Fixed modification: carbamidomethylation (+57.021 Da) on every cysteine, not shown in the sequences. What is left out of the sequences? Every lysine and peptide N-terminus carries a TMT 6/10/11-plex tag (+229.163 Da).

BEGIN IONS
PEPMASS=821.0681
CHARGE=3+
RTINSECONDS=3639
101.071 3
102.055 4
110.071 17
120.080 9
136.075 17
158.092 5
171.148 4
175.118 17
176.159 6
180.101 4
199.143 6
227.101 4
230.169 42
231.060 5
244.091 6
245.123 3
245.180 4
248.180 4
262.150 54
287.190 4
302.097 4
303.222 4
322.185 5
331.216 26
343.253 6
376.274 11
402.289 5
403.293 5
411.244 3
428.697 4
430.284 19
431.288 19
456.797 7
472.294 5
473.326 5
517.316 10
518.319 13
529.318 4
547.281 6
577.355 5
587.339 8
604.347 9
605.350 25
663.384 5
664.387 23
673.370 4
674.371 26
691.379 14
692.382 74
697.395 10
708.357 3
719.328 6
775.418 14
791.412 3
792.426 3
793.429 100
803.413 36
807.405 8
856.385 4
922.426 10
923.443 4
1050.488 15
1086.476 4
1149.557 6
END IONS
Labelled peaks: 101.071 -> immonium Q, 102.055 -> immonium E, 110.071 -> immonium H, 136.075 -> immonium Y, 158.092 -> y1-NH3, 175.118 -> y1, 230.169 -> intact tag, 245.123 -> y2-NH3, 262.150 -> y2, 343.253 -> b1, 428.697 -> y8++, 472.294 -> b2, 529.318 -> b3, 547.281 -> y5, 664.387 -> a4, 674.371 -> b4-H2O, 692.382 -> b4, 719.328 -> y7, 807.405 -> b5, 856.385 -> y8, 922.426 -> b6, 1050.488 -> b7, 1086.476 -> y10, 1149.557 -> b8
Best candidate: IEGYDDQVLITEHGDLGN(deam)SR (0.99)
Modifications: deamidation on N18 | Formula: C102[13C]4H166N27[15N]O39 | Mass error: -6.0 ppm | Species: Mus musculus | Residues the ladder does not order: T11-E12, G14-D15, L16-N18

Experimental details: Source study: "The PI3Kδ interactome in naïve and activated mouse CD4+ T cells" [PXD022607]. The analysed material came from Mus musculus. Digestion protease: trypsin. Spectra from Q Exactive Plus, fragmentation method HCD.